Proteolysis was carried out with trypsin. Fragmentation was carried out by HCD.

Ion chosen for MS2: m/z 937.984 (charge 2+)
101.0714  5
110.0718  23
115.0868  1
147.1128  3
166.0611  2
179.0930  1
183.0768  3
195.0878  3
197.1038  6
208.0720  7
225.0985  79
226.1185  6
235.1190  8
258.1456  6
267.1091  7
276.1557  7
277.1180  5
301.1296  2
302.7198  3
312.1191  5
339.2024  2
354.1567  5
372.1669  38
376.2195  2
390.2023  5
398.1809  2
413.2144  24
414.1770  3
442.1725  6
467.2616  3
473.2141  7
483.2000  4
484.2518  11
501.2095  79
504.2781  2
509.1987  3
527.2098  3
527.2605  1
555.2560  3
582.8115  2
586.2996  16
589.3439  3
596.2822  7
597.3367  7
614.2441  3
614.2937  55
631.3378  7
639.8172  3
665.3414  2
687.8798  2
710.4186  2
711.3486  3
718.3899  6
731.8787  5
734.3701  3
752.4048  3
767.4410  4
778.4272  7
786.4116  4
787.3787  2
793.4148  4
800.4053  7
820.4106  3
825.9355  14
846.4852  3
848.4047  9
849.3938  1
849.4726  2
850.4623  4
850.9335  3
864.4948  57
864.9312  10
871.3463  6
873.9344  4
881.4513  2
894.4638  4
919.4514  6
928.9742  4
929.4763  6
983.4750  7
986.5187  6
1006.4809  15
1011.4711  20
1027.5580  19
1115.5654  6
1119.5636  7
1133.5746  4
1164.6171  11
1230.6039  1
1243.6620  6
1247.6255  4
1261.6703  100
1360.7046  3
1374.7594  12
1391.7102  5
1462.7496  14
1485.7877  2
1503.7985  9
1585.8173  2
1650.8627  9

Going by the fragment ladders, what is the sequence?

The 2+ precursor ion, m/z 937.984, has neutral mass 1873.953 Da.

y series, read from the C-terminus, beginning at water plus a proton (19.018):
y1 147.1128: +128.0950 = K
y2 276.1557: +129.0429 = possibly E
y3 413.2144: +137.0587 = H
y4 484.2518: +71.0374 = A
y5 597.3367: +113.0849 = L/I
y6 710.4186: +113.0819 = L/I
y7 767.4410: +57.0224 = G
y8 864.4948: +97.0538 = P
y9 1027.5580: +163.0632 = Y
y10 1164.6171: +137.0591 = H
y11 1261.6703: +97.0532 = P
y12 1374.7594: +113.0891 = L/I
y13 1503.7985: +129.0391 = E
y14 1650.8627: +147.0642 = F
From the end of the y ladder to the whole peptide (MH+): 224.10 = possibly H + S

For the b series, read from the N-terminus and start from a proton (1.007):
b2 225.0985: +224.0912 = possibly H + S
b3 372.1669: +147.0684 = F
b4 501.2095: +129.0426 = E
b5 614.2937: +113.0842 = L/I
b6 711.3486: +97.0549 = P
b7 848.4047: +137.0561 = H
b8 1011.4711: +163.0664 = Y
b ion 1391.7102: +380.2391 = a stretch that the mass alone does not identify
b ion 1462.7496: +71.0394 = A
Last b ion to whole peptide (MH+, less water): 394.20 = a stretch that the mass alone does not identify

These steps get as far as <gap 224.0912>FELPHYPGLLAH<gap 129.0429>K, leaving the gaps open. Any L could be I.

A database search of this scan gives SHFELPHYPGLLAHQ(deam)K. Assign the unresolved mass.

SH accounts for the 224.0912 gap (calc. 224.091).
Q(deam) accounts for the 129.0429 gap (calc. 129.043).
The whole peptide comes to 1873.948 Da, against 1873.953 measured.

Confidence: 99%
Labelled peaks:
147.1128 y1
276.1557 y2
413.2144 y3
484.2518 y4
597.3367 y5
710.4186 y6
767.4410 y7
864.4948 y8
1027.5580 y9
1164.6171 y10
582.8115 y10^2
1261.6703 y11
631.3378 y11^2
1374.7594 y12
687.8798 y12^2
1503.7985 y13
752.4048 y13^2
1650.8627 y14
825.9355 y14^2
894.4638 y15^2
225.0985 b2
372.1669 b3
501.2095 b4
614.2937 b5
711.3486 b6
848.4047 b7
1011.4711 b8
639.8172 b11^2
1391.7102 b12
1462.7496 b13
731.8787 b13^2
800.4053 b14^2
864.9312 b15^2
258.1456 y2-18
1485.7877 y13-18
354.1567 b3-18
483.2000 b4-18
596.2822 b5-18
197.1038 a2
473.2141 a4
586.2996 a5
820.4106 a7
983.4750 a8
928.9742 precursor-18^2
929.4763 precursor-17^2
235.1190 int. PH
267.1091 int. HQ(deam)
277.1180 int. FE
301.1296 int. HY
390.2023 int. FEL
398.1809 int. PHY
414.1770 int. HFE
527.2605 int. HFEL
589.3439 int. PGLLAH
665.3414 int. PHYPGL
110.0718 imm(H)